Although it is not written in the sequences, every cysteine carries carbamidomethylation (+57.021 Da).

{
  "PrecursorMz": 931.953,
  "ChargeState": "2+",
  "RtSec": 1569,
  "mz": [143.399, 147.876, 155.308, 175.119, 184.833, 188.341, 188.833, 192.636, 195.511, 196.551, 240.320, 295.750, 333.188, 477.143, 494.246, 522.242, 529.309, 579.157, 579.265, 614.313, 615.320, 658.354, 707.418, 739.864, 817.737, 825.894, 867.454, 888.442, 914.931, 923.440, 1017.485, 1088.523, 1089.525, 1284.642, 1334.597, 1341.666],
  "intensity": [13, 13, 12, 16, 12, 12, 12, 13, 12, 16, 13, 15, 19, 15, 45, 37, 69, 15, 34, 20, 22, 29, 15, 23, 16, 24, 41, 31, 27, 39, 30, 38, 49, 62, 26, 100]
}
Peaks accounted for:
ion	m/z
y1	175.119
y3	333.188
y5	529.309
y6	658.354
y8	888.442
y9	1017.485
y10	1088.523
y12	1284.642
y13	1341.666
y14 2+	739.864
b5	522.242
b6	579.265
b13	1334.597
a5	494.246
precursor-NH3 2+	923.440
y10 13C	1089.525
Peptide: VNGNHGPVAETEEPVTGR
Estimated confidence: almost certain, 99%
Chemical formula: C77H123N25O29; Calculated mass: 1861.8919 Da; Explained intensity: 66%; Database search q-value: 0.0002; Measured neutral mass: 1861.891 Da; Stretches of unproven order: V1-N4, P7-V8, T11-E12, P14-V15, T16-G17

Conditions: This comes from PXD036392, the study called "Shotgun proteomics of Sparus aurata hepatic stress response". Sampled organism(s): Sparus aurata. Proteins were cut into peptides with trypsin. Instrument = Q Exactive.